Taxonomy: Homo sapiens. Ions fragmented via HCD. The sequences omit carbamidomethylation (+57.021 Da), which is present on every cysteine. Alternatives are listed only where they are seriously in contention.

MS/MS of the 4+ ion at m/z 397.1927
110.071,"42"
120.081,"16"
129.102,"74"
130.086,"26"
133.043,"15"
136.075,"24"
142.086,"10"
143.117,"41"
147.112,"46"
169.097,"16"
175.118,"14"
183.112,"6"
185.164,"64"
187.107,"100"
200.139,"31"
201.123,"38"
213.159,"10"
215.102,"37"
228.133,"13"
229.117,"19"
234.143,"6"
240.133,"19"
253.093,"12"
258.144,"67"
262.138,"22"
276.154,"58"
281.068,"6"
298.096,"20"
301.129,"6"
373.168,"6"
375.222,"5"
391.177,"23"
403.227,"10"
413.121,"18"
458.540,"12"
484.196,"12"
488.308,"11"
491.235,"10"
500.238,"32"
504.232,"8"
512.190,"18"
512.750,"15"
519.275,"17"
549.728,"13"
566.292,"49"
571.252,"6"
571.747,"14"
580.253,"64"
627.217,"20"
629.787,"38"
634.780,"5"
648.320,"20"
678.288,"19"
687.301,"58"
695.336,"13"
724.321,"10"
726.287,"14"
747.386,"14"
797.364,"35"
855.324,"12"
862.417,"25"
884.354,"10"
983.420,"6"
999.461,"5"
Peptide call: IVDVCHDVEKDEK (confidence 99%)
Error: -2.3 ppm
Cleavages seen: 11 of 12
From protein: Probable ATP-dependent RNA helicase DDX5 (DDX5, P17844)
Neutral mass: 1584.742 Da
Order not fixed by the main ion series: I1-V2
Assignments:
110.071,"42" <immonium H>
120.081,"16" <n/a>
129.102,"74" <y1-H2O>
130.086,"26" <y1-NH3>
133.043,"15" <immonium C(cam)>
136.075,"24" <n/a>
142.086,"10" <n/a>
143.117,"41" <n/a>
147.112,"46" <y1>
169.097,"16" <n/a>
175.118,"14" <n/a>
183.112,"6" <n/a>
185.164,"64" <a2>
187.107,"100" <internal VD-CO>
200.139,"31" <n/a>
201.123,"38" <internal VE-CO>
213.159,"10" <b2>
215.102,"37" <internal VD>
228.133,"13" <n/a>
229.117,"19" <internal VE>
234.143,"6" <n/a>
240.133,"19" <n/a>
253.093,"12" <internal HD>
258.144,"67" <y2-H2O>
262.138,"22" <n/a>
276.154,"58" <y2>
281.068,"6" <n/a>
298.096,"20" <internal CH>
301.129,"6" <n/a>
373.168,"6" <y3-H2O>
375.222,"5" <n/a>
391.177,"23" <y3>
403.227,"10" <n/a>
413.121,"18" <internal CHD>
458.540,"12" <y11³⁺>
484.196,"12" <n/a>
488.308,"11" <n/a>
491.235,"10" <y8-H2O²⁺>
500.238,"32" <y8²⁺>
504.232,"8" <n/a>
512.190,"18" <internal DVCH>
512.750,"15" <n/a>
519.275,"17" <y4>
549.728,"13" <n/a>
566.292,"49" <n/a>
571.252,"6" <y9-H2O²⁺>
571.747,"14" <n/a>
580.253,"64" <y9²⁺>
627.217,"20" <n/a>
629.787,"38" <y10²⁺>
634.780,"5" <n/a>
648.320,"20" <y5>
678.288,"19" <n/a>
687.301,"58" <y11²⁺>
695.336,"13" <n/a>
724.321,"10" <n/a>
726.287,"14" <n/a>
747.386,"14" <y6>
797.364,"35" <n/a>
855.324,"12" <n/a>
862.417,"25" <y7>
884.354,"10" <n/a>
983.420,"6" <n/a>
999.461,"5" <y8>